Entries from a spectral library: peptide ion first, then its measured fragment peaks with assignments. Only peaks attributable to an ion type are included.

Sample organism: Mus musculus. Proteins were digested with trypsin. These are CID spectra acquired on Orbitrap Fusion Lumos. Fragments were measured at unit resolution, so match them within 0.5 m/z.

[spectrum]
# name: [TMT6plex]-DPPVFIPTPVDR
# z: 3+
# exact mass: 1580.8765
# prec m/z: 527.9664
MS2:
684.27 | 100.0 "y6"
449.84 | 79.2 "b6++"
785.54 | 60.9 "b5"
342.93 | 39.6 "y6++"
898.66 | 33.7 "b6"
393.27 | 24.9 "b5++"
666.27 | 12.5 "y6-H2O"
486.17 | 11.8 "y4"
333.79 | 11.6 "y6-H2O++"
685.36 | 10.9 "y6 13C"
399.33 | 9.8 "y7++"
638.21 | 9.5 "b4"
498.24 | 4.4 "b7++"
587.37 | 4.3 "y5"
667.35 | 4.0 "y6-H2O 13C"
442.11 | 3.3 "b2"
Conf.: 0.99

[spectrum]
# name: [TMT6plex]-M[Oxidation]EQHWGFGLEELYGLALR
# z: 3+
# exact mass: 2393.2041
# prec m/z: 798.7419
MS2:
771.37 | 100.0 "b4"
852.25 | 87.4 "b12++"
610.12 | 71.6 "b8++"
731.00 | 65.0 "b10++"
507.89 | 62.3 "b6++"
692.31 | 59.1 "y6"
666.51 | 56.5 "b9++"
1063.43 | 54.8 "y9"
529.33 | 51.1 "y5"
1064.43 | 44.9 "y9 13C"
1233.65 | 40.0 "y11"
1234.59 | 38.4 "y11 13C"
634.45 | 36.3 "b3"
581.26 | 35.6 "b7++"
962.19 | 27.4 "b14++"
1437.75 | 26.0 "y13"
805.38 | 21.9 "y7"
693.36 | 19.5 "y6 13C"
1054.15 | 19.4 "b16++"
1176.53 | 16.2 "y10"
479.20 | 15.7 "b5++"
812.42 | 14.4 "y14++"
1381.81 | 14.0 "y12 13C"
1380.81 | 13.9 "y12"
530.27 | 12.4 "y5 13C"
Conf.: 0.99